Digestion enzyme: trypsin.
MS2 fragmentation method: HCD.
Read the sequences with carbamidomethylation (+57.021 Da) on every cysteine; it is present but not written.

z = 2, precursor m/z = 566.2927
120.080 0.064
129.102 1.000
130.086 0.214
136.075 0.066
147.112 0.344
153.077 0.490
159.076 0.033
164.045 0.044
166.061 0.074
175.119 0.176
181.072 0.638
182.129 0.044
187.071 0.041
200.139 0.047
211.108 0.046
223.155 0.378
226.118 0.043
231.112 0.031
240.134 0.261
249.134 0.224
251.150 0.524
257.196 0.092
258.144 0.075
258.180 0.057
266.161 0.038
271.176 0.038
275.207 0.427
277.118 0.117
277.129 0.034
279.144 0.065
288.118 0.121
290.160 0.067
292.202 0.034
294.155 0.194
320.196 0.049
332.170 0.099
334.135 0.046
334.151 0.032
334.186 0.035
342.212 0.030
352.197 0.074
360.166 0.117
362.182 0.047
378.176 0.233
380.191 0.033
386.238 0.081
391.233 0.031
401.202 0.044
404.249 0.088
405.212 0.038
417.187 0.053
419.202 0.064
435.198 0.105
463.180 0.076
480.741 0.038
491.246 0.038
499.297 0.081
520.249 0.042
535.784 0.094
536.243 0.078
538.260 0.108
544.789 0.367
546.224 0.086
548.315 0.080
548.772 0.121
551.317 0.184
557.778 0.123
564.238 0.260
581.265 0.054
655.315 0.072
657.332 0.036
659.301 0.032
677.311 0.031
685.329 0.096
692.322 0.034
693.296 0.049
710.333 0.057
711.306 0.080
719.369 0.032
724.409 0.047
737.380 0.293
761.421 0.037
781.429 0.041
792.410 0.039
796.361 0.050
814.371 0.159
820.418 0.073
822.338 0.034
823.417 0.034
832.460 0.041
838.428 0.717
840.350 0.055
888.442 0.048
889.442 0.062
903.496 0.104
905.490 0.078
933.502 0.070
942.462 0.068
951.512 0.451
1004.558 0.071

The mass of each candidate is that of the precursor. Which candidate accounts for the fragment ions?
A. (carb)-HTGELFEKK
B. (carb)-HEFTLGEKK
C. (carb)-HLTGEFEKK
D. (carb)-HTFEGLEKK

C.

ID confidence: 99%
Ions assigned: y1 = 147.112, y2 = 275.207, y3 = 404.249, y4 = 551.317, y6 = 737.380, y7 = 838.428, y8 = 951.512, b1 = 181.072, b2 = 294.155, b5 = 581.265, y1-H2O = 129.102, y1-NH3 = 130.086, y2-H2O = 257.196, y2-NH3 = 258.180, y3-H2O = 386.238, y5-NH3^2 = 332.170, y6-H2O = 719.369, y7-H2O = 820.418, y8-H2O = 933.502, a1 = 153.077, a2 = 266.161, precursor-NH3^2 = 557.778, int(TGE) = 288.118, int(LTGE) = 401.202, int(FEK) = 405.212, int(GEFE) = 463.180, imm. F = 120.080